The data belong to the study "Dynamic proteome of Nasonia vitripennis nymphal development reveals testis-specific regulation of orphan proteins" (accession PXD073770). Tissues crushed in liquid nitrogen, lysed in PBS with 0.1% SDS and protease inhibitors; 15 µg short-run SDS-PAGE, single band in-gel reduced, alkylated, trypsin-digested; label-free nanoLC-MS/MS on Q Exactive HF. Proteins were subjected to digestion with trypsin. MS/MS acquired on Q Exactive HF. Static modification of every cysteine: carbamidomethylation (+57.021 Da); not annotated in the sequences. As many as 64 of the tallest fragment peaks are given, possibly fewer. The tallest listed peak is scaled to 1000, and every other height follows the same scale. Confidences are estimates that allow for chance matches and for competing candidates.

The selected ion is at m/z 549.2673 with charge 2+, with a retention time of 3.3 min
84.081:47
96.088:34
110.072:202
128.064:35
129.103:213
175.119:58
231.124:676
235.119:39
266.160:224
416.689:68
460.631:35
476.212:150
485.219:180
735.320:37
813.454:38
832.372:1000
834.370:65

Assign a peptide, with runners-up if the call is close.
KHPSNQCAR, firm

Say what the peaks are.
84.081 is imm K-NH3; 110.072 is imm H; 175.119 is y1; 235.119 is internal HP; 266.160 is b2; 416.689 is y7(2+); 476.212 is y8-H2O(2+); 485.219 is y8(2+); 735.320 is y6; 832.372 is y7; 834.370 is b7-H2O

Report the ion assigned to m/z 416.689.
That peak, m/z 416.689, is y7(2+): the last 7 residues (PSNQCAR), charge 2+.